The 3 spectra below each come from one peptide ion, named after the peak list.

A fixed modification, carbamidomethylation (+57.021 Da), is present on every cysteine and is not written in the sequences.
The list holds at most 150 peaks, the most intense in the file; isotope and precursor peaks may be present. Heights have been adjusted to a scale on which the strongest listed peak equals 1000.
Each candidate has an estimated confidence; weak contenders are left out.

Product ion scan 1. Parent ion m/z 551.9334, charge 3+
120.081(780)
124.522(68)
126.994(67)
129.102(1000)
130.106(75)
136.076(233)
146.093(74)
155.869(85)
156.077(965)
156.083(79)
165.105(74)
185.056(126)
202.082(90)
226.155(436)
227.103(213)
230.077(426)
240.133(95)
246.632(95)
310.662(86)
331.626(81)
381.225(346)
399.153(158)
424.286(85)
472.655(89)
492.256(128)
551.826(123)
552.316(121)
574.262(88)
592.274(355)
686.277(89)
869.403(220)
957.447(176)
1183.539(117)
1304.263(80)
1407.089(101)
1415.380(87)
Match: DNLKPEGDFEQPKH (0.90)
Matched peaks:
m/z 120.081: imm F
m/z 156.077: y(1)
m/z 202.082: a(2)
m/z 226.155: int KP
m/z 227.103: int PE
m/z 230.077: b(2)
m/z 246.632: y(4)-NH3++
m/z 310.662: y(5)-H2O++
m/z 381.225: y(3)
m/z 399.153: int PEGD
m/z 492.256: y(4)-NH3
m/z 592.274: y(10)++
m/z 869.403: b(8)
m/z 957.447: y(8)
m/z 1183.539: y(10)

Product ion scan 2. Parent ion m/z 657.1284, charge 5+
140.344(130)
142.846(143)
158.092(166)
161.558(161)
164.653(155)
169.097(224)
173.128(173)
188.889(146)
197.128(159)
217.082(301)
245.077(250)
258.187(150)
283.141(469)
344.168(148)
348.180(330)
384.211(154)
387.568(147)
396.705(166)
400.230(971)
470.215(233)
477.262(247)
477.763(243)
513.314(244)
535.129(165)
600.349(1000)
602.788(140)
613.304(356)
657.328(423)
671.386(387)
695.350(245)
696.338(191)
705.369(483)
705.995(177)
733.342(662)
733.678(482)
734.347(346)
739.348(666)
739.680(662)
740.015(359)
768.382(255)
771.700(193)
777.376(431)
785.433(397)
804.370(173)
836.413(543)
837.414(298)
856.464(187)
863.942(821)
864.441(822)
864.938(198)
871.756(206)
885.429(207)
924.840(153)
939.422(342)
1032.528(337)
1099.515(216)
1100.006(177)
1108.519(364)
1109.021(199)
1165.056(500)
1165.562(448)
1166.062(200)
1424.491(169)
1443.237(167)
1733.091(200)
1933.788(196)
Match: DSMRSNLKSAYMNASQRSSTLPANASLPRQ (0.90)
Matched peaks:
m/z 283.141: int PAN
m/z 384.211: y(7)-H2O++
m/z 400.230: y(3)
m/z 477.262: y(9)++
m/z 477.763: y(9)++ M+1
m/z 513.314: y(4)
m/z 600.349: y(5)
m/z 671.386: y(6)
m/z 739.348: b(20)+++
m/z 739.680: b(20)+++ M+1
m/z 740.015: b(20)+++ M+2
m/z 785.433: y(7)
m/z 804.370: b(7)
m/z 856.464: y(8)
m/z 1099.515: b(20)-H2O++
m/z 1108.519: b(20)++
m/z 1109.021: b(20)++ M+1
m/z 1165.056: b(21)++
m/z 1165.562: b(21)++ M+1
m/z 1166.062: b(21)++ M+2

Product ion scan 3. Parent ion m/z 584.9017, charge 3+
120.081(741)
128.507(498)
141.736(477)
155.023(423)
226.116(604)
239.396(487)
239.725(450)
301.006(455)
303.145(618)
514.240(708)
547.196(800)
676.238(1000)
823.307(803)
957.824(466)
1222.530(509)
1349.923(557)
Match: DRCDEFTEDAPNHF (0.90)
Matched peaks:
m/z 120.081: imm F
m/z 303.145: y(2)
m/z 514.240: y(4)
m/z 547.196: b(4)
m/z 676.238: b(5)
m/z 823.307: b(6)

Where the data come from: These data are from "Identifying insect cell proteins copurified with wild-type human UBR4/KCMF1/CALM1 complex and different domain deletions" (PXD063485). The material is from Trichoplusia ni. Digestion of the proteins employed Asp-N. Instrument used: Orbitrap Exploris 480. Fragmentation used: HCD.